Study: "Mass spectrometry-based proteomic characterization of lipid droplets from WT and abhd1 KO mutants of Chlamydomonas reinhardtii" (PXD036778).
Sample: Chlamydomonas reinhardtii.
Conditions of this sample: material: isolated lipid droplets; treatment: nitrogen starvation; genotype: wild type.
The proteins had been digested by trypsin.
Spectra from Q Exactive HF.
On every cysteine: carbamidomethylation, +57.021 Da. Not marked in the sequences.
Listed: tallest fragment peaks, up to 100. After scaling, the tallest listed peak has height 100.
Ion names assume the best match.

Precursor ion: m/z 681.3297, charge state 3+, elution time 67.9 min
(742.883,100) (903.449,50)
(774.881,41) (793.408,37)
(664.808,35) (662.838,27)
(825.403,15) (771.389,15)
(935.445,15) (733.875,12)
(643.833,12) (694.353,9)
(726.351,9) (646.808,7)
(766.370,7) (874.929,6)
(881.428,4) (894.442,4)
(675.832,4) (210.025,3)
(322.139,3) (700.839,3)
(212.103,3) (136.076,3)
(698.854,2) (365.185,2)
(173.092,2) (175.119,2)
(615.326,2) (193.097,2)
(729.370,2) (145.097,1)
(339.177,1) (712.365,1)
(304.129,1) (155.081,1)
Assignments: 175.119: y1; 675.832: y11++; 726.351: y12++; 774.881: y13++; 825.403: y14++; 935.445: y16++; 173.092: b2; 643.833: y11-CH4SO++; 694.353: y12-CH4SO++; 742.883: y13-CH4SO++; 766.370: y13-NH3++; 793.408: y14-CH4SO++; 903.449: y16-CH4SO++; 155.081: b2-H2O; 212.103: b3-H2O; 145.097: a2; 304.129: int. TGY-H2O; 322.139: int. TGY; 136.076: Y immonium
Leading candidate: ATGYTPTGSM[Oxidation]TEAQWLRR
Estimated confidence: fairly confident, 90%
Elemental formula: C87H136N26O29S; Calculated mass: 2040.9687 Da; Precursor error: -0.7 ppm; Intensity explained: 71%; Backbone bonds with an ion: 6 of 17; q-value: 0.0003; Protein: Ubiquinol oxidase (AOX1, O65000); Residues: 166-183; Protein's organism: Chlamydomonas reinhardtii; Measured neutral mass: 2040.967 Da